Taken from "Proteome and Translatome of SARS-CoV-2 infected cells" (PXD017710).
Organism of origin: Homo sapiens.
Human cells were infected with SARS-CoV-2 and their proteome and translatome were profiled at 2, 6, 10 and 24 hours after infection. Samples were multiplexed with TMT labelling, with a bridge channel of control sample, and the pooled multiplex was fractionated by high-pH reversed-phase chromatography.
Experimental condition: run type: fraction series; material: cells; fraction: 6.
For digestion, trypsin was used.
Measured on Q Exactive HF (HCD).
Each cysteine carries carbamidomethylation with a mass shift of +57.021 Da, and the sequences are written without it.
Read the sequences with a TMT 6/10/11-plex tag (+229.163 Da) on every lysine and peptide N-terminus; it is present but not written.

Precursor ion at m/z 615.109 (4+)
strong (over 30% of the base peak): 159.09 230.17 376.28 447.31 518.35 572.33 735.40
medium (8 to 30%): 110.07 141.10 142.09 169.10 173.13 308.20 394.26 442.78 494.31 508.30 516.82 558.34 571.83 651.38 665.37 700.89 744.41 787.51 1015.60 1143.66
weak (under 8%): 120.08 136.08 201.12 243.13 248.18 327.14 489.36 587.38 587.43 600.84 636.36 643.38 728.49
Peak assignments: 376.28 (y1); 447.31 (y2); 518.35 (y3); 308.20 (y4(2+)); 728.49 (y5); 587.43 (b1); 787.51 (b3); 394.26 (b3(2+)); 442.78 (b4(2+)); 1015.60 (b5); 508.30 (b5(2+)); 1143.66 (b6); 572.33 (b6(2+)); 665.37 (b7(2+)); 700.89 (b8(2+)); 744.41 (b9(2+)); 735.40 (b9-H2O(2+)); 141.10 (internal-PA-CO); 169.10 (internal-PA); 173.13 (internal-SL-CO); 201.12 (internal-SL); 243.13 (internal-LE); 159.09 (W immonium); 230.17 (cleaved tag)
Putative IDs:
  KAEPMQWASLELPAAK, probability 99%
Modifications: only the fixed ones; Formula: C104[13C]12H188N23[15N]3O29S; Theoretical neutral mass: 2456.4070 Da; Cleavages seen: 13 of 15; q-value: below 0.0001; Source protein: Cysteine and histidine-rich domain-containing protein 1 (CHORDC1, Q9UHD1); Protein positions: 306-321; Precursor neutral mass: 2456.407 Da